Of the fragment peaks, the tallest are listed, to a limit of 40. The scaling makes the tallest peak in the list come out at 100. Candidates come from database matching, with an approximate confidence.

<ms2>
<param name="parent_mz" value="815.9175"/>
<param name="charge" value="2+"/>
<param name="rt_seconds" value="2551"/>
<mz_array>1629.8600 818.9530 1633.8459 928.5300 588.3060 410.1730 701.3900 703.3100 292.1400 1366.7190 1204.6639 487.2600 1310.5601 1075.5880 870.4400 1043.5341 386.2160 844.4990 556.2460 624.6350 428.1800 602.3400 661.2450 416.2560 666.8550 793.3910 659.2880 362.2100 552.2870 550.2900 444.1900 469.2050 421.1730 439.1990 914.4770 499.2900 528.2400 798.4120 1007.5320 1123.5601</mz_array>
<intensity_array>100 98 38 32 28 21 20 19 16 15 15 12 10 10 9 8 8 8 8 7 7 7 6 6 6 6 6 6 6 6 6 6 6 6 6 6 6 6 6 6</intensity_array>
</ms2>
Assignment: YTYQFLNLTTNPR (0.99)
Modified residues: none
Mass error: +3.3 ppm
Share of listed intensity explained: 34%
Backbone bonds with an ion: 8 of 12
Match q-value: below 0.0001
Species: Flavobacterium johnsoniae
Observed mass: 1629.820 Da
Residues whose order the peaks leave open: Y1-T2, L6-N7, N11-R13
Ion assignments: 386.2160 (y3); 410.1730 (b3-H2O); 428.1800 (b3); 439.1990 (int YQF); 487.2600 (y4); 552.2870 (int YQFL); 556.2460 (b4); 588.3060 (y5); 701.3900 (y6); 703.3100 (b5); 798.4120 (y7-NH3); 928.5300 (y8); 1043.5341 (b8); 1075.5880 (y9); 1366.7190 (y11)

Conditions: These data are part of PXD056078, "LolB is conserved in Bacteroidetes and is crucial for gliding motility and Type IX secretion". The sample was sourced from Flavobacterium johnsoniae. Proteins were digested with trypsin. Instrument for these spectra: timsTOF Pro.